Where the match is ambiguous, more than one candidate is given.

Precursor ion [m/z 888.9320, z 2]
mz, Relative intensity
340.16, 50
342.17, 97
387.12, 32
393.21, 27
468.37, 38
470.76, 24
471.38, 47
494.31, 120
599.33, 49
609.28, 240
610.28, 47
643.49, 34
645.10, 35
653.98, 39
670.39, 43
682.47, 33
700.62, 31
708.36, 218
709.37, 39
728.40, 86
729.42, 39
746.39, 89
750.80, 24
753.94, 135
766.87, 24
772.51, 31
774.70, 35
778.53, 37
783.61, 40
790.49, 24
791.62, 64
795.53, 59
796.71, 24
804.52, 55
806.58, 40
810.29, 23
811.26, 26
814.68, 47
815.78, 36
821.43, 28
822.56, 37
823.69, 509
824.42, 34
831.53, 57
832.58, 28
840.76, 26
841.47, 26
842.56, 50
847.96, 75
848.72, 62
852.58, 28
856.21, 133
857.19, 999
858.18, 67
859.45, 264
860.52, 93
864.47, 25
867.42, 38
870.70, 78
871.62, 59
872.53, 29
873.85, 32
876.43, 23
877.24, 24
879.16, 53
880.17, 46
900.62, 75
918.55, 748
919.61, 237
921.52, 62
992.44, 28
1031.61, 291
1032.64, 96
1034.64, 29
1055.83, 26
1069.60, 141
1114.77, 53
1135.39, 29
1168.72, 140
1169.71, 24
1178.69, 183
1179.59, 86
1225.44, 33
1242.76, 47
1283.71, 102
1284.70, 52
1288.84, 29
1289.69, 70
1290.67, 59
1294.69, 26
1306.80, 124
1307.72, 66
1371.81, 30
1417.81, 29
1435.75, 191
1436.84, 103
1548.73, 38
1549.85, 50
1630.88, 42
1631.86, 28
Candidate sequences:
  MPIEQM[Oxidation]LPIVDTMDK (almost certain)
Mods: oxidation on M6
Monoisotopic mass: 1775.8508 Da
Explained intensity: 58%
Cleavages seen: 13 of 14
Protein: Oxaloacetate decarboxylase, alpha subunit (SAMN02745229_02299, A0A1M5ZJA4)
Measured neutral mass: 1775.849 Da
Residues the ladder does not order: M13-D14
Fragment assignments: {"342.17": "b3", "393.21": "y3", "471.38": "b4", "494.31": "y4", "599.33": "b5", "609.28": "y5", "610.28": "y5 isotope", "708.36": "y6", "709.37": "y6 isotope", "728.40": "b6-H2O", "746.39": "b6", "804.52": "y7-NH3", "821.43": "y7", "823.69": "y14(2+)", "841.47": "b7-H2O", "859.45": "b7", "860.52": "b7 isotope", "918.55": "y8", "919.61": "y8 isotope", "1031.61": "y9", "1032.64": "y9 isotope", "1069.60": "b9", "1168.72": "b10", "1169.71": "b10 isotope", "1178.69": "y10", "1179.59": "y10 isotope", "1283.71": "b11", "1284.70": "b11 isotope", "1289.69": "y11-NH3", "1290.67": "y11-NH3 isotope", "1306.80": "y11", "1307.72": "y11 isotope", "1417.81": "y12-H2O", "1435.75": "y12", "1436.84": "y12 isotope", "1548.73": "y13", "1630.88": "b14", "1631.86": "b14 isotope"}

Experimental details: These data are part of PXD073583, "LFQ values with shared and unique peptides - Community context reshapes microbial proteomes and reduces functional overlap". The sample: medium: YCFA medium. Proteins were proteolysed with trypsin. Tandem mass spectra were obtained by CID. Fragment masses are of low resolution, good to about 0.5 m/z.